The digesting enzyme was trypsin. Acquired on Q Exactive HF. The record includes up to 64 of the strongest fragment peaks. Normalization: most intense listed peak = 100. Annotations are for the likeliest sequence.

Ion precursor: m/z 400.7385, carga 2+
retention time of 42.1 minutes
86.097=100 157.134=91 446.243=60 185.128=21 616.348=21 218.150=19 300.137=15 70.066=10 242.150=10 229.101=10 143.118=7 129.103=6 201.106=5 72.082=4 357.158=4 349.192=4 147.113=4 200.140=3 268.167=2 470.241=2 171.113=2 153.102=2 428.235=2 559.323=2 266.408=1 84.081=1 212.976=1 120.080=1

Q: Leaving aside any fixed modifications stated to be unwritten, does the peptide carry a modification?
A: None to report.

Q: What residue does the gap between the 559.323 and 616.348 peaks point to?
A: The match is glycine (G): gap 57.025, residue mass 57.021.

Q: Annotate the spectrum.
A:
* 86.097 = L/I immonium
* 157.134 = a(2)
* 446.243 = y(4)
* 185.128 = b(2)
* 616.348 = y(6)
* 218.150 = y(2)
* 300.137 = internal-PMA
* 70.066 = P immonium
* 242.150 = b(3)
* 229.101 = internal-PM
* 143.118 = internal-LG-28
* 129.103 = y(1)-18
* 201.106 = internal-PM-28
* 349.192 = y(3)
* 147.113 = y(1)
* 200.140 = y(2)-18
* 268.167 = internal-GIP
* 171.113 = internal-LG
* 428.235 = y(4)-18
* 559.323 = y(5)
* 84.081 = K-17 immonium

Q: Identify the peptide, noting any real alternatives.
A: ALGIPMAK - high, 99%

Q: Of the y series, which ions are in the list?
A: y1, y2, y3, y4, y5 and y6.